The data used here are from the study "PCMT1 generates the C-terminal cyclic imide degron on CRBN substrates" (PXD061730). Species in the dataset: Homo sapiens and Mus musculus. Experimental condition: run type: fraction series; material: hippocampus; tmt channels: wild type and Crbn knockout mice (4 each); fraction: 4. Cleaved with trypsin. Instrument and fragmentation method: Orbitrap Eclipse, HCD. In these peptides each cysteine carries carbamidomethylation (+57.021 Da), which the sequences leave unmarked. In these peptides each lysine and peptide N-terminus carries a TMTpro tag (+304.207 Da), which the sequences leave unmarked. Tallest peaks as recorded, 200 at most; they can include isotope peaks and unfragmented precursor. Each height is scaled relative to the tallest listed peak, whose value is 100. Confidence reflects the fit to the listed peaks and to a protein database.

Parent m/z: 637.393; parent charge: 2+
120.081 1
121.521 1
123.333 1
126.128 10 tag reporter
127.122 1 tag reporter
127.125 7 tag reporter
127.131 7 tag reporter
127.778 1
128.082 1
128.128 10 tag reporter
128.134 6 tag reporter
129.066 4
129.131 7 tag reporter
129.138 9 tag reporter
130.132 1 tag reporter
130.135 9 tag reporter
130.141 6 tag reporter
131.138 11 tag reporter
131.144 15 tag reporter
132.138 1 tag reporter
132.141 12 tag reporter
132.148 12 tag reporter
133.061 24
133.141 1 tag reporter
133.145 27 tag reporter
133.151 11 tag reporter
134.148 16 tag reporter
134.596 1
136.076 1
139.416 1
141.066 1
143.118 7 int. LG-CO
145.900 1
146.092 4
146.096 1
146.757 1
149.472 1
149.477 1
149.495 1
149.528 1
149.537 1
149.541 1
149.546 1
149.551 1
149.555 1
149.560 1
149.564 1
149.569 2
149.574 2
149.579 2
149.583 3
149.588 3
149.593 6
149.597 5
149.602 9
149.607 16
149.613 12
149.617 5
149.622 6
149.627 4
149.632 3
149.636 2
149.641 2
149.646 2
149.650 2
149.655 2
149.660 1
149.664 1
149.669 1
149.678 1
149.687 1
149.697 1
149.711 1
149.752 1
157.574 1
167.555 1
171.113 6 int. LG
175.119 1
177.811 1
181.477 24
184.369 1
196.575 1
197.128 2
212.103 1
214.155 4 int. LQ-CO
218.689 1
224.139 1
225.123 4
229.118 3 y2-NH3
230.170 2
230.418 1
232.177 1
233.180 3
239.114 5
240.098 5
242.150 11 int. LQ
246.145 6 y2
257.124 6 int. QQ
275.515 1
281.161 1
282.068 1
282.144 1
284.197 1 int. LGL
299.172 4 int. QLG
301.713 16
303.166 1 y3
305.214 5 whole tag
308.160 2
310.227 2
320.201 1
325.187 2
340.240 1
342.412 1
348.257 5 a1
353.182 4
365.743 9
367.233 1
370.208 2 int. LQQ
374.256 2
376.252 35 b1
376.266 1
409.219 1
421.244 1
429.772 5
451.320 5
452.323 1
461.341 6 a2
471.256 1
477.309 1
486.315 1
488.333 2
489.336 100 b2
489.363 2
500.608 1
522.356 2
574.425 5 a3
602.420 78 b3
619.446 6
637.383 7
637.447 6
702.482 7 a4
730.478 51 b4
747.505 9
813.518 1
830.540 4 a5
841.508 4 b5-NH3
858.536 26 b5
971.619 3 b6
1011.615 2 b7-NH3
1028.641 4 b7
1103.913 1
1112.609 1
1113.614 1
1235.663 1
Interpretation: AILQQLGLN
Conf.: firm, 99%
Modifications: only the fixed ones | Elemental formula: C51[13C]7H101N13[15N]2O16 | Explained intensity: 65% | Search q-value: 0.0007 | Measured neutral mass: 1272.771 Da